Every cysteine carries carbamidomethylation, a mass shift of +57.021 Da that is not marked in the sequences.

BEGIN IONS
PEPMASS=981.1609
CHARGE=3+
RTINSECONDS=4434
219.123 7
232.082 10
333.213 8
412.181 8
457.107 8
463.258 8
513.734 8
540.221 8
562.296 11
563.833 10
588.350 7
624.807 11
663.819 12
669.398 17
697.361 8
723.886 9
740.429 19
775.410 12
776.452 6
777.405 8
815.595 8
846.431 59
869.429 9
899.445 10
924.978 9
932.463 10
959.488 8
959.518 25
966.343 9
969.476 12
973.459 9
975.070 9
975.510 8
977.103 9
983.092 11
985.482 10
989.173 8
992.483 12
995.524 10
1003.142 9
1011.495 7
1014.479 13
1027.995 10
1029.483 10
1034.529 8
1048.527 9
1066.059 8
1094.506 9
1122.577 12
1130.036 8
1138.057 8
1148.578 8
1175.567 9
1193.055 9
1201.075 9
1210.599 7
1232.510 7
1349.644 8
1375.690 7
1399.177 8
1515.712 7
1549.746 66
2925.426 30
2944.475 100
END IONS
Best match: ALDKLQAFIDNYPNSEYLAQANESVK
Chance of being right: 0.90
Other possibilities: none found
Formula: C131H201N33O44 | Monoisotopic mass: 2940.4505 Da | Backbone bonds with an ion: 9 of 25 | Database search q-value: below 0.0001 | Source protein: Beta-barrel assembly machine subunit BamD (SAMN05444388_104107, A0A1M5MAH7) | Location: 130-155 | Protein's organism: Flavobacterium johnsoniae | Neutral mass: 2940.461 Da | Residues the ladder does not order: A1-L5, I9-Y12, P13-E16, A19-E23, S24-K26
Assigned peaks: 333.213 = y3 +SVK; 846.431 = y8; 959.518 = y9 +L; 1122.577 = y10 +Y; 1549.746 = y14; 1027.995 = y18++; 1201.075 = y21++ +QAF; 669.398 = b6; 740.429 = b7 +A; 1048.527 = b18++; 1375.690 = b12-NH3

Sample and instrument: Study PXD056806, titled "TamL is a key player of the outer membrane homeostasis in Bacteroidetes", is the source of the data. The sample was obtained from Flavobacterium johnsoniae. Sample details: medium: CYE medium. The digestion used trypsin. The instrument used was timsTOF Pro.